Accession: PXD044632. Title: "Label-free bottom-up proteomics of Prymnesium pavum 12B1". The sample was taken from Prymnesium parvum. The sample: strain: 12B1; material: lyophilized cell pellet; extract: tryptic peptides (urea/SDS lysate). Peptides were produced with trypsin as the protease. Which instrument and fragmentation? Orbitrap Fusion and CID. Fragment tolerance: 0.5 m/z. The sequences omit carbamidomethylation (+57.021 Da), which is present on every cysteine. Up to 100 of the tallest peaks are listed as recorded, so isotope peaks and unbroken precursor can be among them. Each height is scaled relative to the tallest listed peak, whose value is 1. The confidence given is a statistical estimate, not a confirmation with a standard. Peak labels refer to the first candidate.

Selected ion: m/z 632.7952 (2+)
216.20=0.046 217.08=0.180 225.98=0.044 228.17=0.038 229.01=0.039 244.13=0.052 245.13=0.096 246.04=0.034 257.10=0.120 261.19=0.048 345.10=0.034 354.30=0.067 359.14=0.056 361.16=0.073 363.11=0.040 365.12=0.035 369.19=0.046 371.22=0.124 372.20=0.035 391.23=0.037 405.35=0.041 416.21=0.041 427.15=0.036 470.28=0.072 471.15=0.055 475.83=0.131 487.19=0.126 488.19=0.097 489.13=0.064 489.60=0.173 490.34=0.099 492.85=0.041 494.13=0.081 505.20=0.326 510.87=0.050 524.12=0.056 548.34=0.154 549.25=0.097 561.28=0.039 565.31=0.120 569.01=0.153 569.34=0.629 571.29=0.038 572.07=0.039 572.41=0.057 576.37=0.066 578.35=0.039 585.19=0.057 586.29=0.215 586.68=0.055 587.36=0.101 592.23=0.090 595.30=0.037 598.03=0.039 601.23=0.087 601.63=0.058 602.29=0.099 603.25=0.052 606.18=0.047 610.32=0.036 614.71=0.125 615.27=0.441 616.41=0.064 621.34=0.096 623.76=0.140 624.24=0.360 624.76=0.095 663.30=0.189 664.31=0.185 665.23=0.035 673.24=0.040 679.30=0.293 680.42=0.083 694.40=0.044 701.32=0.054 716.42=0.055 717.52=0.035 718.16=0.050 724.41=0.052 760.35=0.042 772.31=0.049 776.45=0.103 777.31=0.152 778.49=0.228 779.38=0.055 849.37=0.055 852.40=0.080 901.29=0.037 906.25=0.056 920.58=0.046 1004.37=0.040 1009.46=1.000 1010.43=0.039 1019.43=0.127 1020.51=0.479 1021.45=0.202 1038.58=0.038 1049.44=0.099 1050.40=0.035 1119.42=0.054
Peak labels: 361.16 y(2) +WR; 505.20 y(4) +GS; 592.23 y(5) +S; 679.30 y(6) +S; 778.49 y(7) +V; 849.37 y(8) +A; 1049.44 y(10) +EA; 216.20 b(2) +SQ; 345.10 b(3) +E; 416.21 b(4) +A; 487.19 b(5) +A; 586.29 b(6) +V; 673.24 b(7) +S; 569.34 b(6)-NH3; 624.24 parent-H2O++; 680.42 y(6) isotope; 779.38 y(7) isotope; 1050.40 y(10) isotope
Rank 1: SQEAAVSSGSWR - almost certain, 99%
Chemical formula: C52H81N17O20
Precursor error: -6.7 ppm
Share of listed intensity explained: 27%
Backbone bonds with an ion: 8 of 11
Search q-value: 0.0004
From protein: Uncharacterized protein (AB1Y20_011436, A0AB34IN74)
Taxon: Prymnesium parvum
Measured neutral mass: 1263.576 Da